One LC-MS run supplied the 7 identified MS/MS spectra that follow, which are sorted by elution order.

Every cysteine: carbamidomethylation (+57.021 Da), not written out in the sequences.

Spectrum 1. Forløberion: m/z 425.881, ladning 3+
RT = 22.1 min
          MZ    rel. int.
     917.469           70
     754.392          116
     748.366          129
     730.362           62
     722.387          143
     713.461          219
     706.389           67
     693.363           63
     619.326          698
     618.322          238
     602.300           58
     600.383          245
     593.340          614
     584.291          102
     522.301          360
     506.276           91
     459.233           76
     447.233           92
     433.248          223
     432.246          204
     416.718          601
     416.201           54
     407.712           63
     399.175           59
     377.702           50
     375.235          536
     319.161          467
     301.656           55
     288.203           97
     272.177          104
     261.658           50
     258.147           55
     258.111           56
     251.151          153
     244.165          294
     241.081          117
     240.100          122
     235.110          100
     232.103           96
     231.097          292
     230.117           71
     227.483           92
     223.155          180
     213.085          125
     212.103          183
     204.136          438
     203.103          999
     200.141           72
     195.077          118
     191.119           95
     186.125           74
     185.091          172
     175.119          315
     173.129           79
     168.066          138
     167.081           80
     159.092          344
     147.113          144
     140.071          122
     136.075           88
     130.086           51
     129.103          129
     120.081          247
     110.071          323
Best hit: MNLYGLHSGQR
Certainty: 0.90
Peak identities:
imm. H 110.071
imm. Y 136.075
y1 175.119
y7(2+) 377.702
y4 447.233
y8(2+) 459.233
y5 584.291
y7 754.392
y8 917.469
Apparently also in the isolation window: QEAFSIR, charge 2, m/z 425.73; its peaks: y2 288.203, y3 375.235, y4 522.301, y5 593.340, y6 722.387

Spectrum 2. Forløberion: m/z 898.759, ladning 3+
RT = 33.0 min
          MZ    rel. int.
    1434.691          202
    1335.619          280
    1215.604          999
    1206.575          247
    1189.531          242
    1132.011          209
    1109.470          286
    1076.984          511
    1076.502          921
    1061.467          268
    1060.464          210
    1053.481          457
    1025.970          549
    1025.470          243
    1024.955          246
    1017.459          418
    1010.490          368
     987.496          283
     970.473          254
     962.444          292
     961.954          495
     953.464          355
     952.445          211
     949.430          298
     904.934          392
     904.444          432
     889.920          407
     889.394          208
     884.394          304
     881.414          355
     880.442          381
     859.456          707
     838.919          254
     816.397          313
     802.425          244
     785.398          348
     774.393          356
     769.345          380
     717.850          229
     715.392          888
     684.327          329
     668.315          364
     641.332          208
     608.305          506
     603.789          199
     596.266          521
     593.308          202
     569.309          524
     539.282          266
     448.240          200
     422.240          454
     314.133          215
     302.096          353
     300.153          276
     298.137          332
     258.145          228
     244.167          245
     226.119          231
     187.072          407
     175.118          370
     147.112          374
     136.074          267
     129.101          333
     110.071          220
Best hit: EGLAPEASEPSGPQEPMQGSPGLAETK
Certainty: 0.90
Peak identities:
y1-H2O 129.101
y1 147.112
b2 187.072
internal APE 298.137
b3 300.153
internal SEP 314.133
y4 448.240
internal PSGPQE 596.266
y12(2+) 608.305
b7 668.315
y7 715.392
y8-NH3 785.398
y8 802.425
y9 859.456
b9 884.394
y19-NH3(2+) 961.954
y19(2+) 970.473
y10 987.496
y24-NH3(2+) 1189.531
y12 1215.604

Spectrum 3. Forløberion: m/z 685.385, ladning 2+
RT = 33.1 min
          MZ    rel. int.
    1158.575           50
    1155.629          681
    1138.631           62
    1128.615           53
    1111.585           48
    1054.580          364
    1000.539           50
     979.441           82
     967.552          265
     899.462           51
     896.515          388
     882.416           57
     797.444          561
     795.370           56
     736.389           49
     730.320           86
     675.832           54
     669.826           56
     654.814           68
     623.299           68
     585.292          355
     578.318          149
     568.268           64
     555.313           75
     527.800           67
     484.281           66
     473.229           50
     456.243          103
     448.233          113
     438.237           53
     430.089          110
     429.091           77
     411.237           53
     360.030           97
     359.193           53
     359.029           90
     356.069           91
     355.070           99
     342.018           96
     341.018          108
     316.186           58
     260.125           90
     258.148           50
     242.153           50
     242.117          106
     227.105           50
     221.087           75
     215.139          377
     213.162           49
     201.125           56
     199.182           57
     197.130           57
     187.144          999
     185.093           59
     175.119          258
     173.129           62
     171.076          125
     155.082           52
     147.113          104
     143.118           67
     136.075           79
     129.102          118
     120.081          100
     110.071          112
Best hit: TITSAVLVHCLR
Certainty: 0.99
Peak identities:
imm. H 110.071
y1 175.119
a2 187.144
b2-H2O 197.130
b2 215.139
internal TSA 260.125
b3 316.186
internal TSAV 359.193
y3 448.233
b5-H2O 456.243
y8(2+) 484.281
y9(2+) 527.800
b6-H2O 555.313
y4-NH3 568.268
y10(2+) 578.318
y4 585.292
y6 797.444
y7 896.515
y8 967.552
y9 1054.580
y10 1155.629

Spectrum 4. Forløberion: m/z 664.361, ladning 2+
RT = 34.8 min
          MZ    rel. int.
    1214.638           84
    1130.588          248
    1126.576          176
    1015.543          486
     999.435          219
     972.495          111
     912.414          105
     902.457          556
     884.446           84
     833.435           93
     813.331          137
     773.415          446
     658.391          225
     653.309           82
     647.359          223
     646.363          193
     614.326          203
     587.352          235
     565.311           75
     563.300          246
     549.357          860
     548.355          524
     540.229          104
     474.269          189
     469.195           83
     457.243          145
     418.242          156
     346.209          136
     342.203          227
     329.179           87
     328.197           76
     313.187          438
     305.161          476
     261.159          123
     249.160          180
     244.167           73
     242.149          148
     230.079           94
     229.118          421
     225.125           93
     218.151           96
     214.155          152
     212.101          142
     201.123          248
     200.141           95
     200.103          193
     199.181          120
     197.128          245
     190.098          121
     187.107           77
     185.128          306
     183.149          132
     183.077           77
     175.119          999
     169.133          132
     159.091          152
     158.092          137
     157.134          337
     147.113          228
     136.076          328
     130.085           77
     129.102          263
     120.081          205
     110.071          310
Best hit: LAQLEDALQQAK
Certainty: 0.99
Peak identities:
y1-H2O 129.102
y1-NH3 130.085
y1 147.113
a2 157.134
b2 185.128
y2-H2O 200.141
y2-NH3 201.123
y2 218.151
b3 313.187
y3-H2O 328.197
y3-NH3 329.179
y3 346.209
y4-NH3 457.243
y4 474.269
y10-H2O(2+) 563.300
y5 587.352
b6-NH3 653.309
y6 658.391
y7 773.415
y8-H2O 884.446
y8 902.457
y9 1015.543
y10-NH3 1126.576
y11 1214.638

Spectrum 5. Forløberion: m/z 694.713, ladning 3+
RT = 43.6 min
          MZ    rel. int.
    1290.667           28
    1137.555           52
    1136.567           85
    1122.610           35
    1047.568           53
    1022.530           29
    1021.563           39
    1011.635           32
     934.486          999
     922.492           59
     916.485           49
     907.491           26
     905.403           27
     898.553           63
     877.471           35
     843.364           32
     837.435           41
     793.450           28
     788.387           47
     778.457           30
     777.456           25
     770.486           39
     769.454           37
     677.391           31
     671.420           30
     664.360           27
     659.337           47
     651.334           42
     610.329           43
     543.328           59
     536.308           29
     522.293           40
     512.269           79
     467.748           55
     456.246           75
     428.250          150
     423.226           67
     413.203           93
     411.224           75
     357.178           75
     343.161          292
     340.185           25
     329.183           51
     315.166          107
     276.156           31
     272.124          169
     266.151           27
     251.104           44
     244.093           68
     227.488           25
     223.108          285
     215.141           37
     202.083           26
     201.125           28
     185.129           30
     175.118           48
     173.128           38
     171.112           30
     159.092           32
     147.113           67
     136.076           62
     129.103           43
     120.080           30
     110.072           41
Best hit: SNQSQALDNLIQVKPSALR
Certainty: 0.90
Peak identities:
y1 175.118
b2 202.083
y5 543.328
y6 671.420
y12(2+) 677.391
y14(2+) 769.454
y7 770.486
y8 898.553
y9 1011.635

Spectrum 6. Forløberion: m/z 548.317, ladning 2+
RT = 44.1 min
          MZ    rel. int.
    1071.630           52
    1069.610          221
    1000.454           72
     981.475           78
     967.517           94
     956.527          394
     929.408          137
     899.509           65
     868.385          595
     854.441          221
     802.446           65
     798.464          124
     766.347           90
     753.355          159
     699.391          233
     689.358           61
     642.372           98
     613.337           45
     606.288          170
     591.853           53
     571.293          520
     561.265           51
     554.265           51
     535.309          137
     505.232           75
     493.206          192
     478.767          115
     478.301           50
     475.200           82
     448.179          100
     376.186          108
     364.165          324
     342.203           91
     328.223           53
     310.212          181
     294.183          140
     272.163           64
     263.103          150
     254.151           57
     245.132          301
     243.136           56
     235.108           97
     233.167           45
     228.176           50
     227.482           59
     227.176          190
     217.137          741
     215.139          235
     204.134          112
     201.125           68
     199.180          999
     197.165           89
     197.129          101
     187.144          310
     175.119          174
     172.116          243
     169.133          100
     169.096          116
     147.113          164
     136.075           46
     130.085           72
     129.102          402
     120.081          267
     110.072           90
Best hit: KINFDALFK
Certainty: 0.90
Peak identities:
imm. F 120.081
y1-H2O 129.102
y1-NH3 130.085
y1 147.113
y2 294.183
y4 478.301
b6 689.358
b7 802.446
y7 854.441
y8 967.517

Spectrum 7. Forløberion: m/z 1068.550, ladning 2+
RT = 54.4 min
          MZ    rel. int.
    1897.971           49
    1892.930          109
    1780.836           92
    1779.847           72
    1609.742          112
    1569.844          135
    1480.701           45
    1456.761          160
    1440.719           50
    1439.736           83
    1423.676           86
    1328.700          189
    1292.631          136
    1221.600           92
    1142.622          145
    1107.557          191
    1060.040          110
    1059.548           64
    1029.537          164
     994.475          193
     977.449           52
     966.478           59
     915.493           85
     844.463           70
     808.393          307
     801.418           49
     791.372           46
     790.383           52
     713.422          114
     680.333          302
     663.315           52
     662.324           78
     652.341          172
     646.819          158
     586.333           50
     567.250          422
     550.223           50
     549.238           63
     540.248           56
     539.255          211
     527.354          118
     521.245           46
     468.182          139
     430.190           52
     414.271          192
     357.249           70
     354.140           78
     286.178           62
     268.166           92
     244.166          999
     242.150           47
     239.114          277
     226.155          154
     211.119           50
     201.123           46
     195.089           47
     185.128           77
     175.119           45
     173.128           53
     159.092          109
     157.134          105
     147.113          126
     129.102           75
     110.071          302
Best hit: HTDNVIQWLNAMGEIGLPK
Certainty: 0.99
Peak identities:
imm. H 110.071
y1-H2O 129.102
y1 147.113
imm. W 159.092
a2 211.119
y2-H2O 226.155
b2 239.114
internal IQ 242.150
y2 244.166
internal GLP 268.166
b3 354.140
y3 357.249
y4 414.271
internal TDNV 430.190
b4 468.182
y5 527.354
a5 539.255
b5-H2O 549.238
b5-NH3 550.223
b5 567.250
b11(2+) 646.819
a6 652.341
b6-H2O 662.324
b6-NH3 663.315
b6 680.333
y7 713.422
b7-H2O 790.383
b7-NH3 791.372
b7 808.393
y8 844.463
y9 915.493
a8 966.478
b8-NH3 977.449
b8 994.475
y10 1029.537
precursor-H2O(2+) 1059.548
precursor-NH3(2+) 1060.040
b9 1107.557
y11 1142.622
b10 1221.600
b11 1292.631
y12 1328.700
b12 1423.676
y13-NH3 1439.736
y13 1456.761
b13 1480.701
y14 1569.844
b14 1609.742
b16 1779.847
b16 isotope 1780.836
b17 1892.930
y17 1897.971

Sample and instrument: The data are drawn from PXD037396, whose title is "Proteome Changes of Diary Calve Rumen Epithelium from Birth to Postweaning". The sample derives from Bos taurus. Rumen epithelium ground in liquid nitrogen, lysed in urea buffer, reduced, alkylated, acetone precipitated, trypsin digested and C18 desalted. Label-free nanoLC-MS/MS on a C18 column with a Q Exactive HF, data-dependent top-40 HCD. Proteolysis: trypsin. Spectra were acquired by HCD fragmentation; the instrument was Q Exactive HF.